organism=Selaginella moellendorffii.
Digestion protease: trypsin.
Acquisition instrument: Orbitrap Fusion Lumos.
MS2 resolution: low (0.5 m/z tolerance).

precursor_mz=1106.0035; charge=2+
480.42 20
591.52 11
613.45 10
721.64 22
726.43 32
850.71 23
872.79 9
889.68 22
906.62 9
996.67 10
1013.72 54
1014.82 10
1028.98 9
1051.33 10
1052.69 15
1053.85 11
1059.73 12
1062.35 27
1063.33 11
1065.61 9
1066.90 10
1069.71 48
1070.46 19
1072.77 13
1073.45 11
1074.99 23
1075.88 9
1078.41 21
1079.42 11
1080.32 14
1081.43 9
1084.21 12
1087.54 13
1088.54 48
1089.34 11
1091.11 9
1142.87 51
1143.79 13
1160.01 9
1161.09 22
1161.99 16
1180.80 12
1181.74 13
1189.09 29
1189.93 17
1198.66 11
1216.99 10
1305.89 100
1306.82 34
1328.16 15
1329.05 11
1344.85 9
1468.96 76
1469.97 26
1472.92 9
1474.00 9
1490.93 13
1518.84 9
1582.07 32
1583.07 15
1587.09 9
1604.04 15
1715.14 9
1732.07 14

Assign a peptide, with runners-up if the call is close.
1. QNDSGQLYYEYEIQGPVAH - 0.99

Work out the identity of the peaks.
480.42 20 y5
591.52 11 y6-NH3
613.45 10 b6-NH3
721.64 22 y7
726.43 32 n/a
850.71 23 y8
872.79 9 n/a
889.68 22 b8-NH3
906.62 9 b8
996.67 10 y9-NH3
1013.72 54 y9
1014.82 10 y9+i
1028.98 9 n/a
1051.33 10 n/a
1052.69 15 b9-NH3
1053.85 11 b9-NH3+i
1059.73 12 n/a
1062.35 27 n/a
1063.33 11 n/a
1065.61 9 n/a
1066.90 10 n/a
1069.71 48 b9
1070.46 19 n/a
1072.77 13 n/a
1073.45 11 n/a
1074.99 23 n/a
1075.88 9 n/a
1078.41 21 n/a
1079.42 11 n/a
1080.32 14 n/a
1081.43 9 n/a
1084.21 12 n/a
1087.54 13 n/a
1088.54 48 n/a
1089.34 11 n/a
1091.11 9 n/a
1142.87 51 y10
1143.79 13 y10+i
1160.01 9 n/a
1161.09 22 n/a
1161.99 16 n/a
1180.80 12 b10-H2O
1181.74 13 b10-NH3
1189.09 29 n/a
1189.93 17 n/a
1198.66 11 b10
1216.99 10 n/a
1305.89 100 y11
1306.82 34 y11+i
1328.16 15 n/a
1329.05 11 n/a
1344.85 9 b11-NH3
1468.96 76 y12
1469.97 26 y12+i
1472.92 9 b12-H2O
1474.00 9 b12-H2O+i
1490.93 13 b12
1518.84 9 n/a
1582.07 32 y13
1583.07 15 y13+i
1587.09 9 n/a
1604.04 15 b13
1715.14 9 n/a
1732.07 14 b14

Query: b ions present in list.
b8, b9, b10, b12, b13 and b14.